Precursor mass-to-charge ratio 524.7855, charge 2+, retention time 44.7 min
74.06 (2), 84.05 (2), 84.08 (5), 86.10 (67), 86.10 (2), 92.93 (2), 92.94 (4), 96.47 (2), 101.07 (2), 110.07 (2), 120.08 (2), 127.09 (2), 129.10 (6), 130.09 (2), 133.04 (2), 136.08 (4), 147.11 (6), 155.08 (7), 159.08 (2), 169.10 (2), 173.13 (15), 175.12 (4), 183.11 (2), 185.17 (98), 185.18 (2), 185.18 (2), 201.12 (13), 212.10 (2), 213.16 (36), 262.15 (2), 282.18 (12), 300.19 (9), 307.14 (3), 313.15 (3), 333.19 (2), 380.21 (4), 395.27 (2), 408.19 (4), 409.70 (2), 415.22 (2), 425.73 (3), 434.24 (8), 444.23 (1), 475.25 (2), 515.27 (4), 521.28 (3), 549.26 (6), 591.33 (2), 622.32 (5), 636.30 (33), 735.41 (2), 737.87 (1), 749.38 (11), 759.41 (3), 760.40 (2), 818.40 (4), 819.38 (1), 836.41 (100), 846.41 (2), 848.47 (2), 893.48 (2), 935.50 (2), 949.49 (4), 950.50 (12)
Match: VISISDTASR
Assignment confidence: firm
Not ruled out: none in contention
Mods: none
Share of listed intensity explained: 78%
Taxon: Pristionchus pacificus
Peak identities: 74.06 = immonium T, 86.10 = immonium L/I, 159.08 = internal AS, 173.13 = internal IS-28, 175.12 = y1, 183.11 = internal IS-18, 185.17 = a2, 201.12 = internal IS, 213.16 = b2, 262.15 = y2, 282.18 = b3-18, 300.19 = b3, 333.19 = y3, 395.27 = b4-18, 409.70 = y8-18^2, 434.24 = y4, 475.25 = y9^2, 549.26 = y5, 636.30 = y6, 749.38 = y7, 818.40 = y8-18, 819.38 = y8-17, 836.41 = y8, 949.49 = y9

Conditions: The study covers Caenorhabditis briggsae and Pristionchus pacificus. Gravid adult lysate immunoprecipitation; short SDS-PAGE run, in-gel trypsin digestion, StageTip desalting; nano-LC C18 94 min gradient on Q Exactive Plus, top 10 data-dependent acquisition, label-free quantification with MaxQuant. Sample details: material: whole animals (gravid adults); genotype: wild type; treatment: IgG control (rabbit IgG); time: adult; extract: immunoprecipitation. Digestion: trypsin. Spectra from Q Exactive Plus, fragmentation method HCD.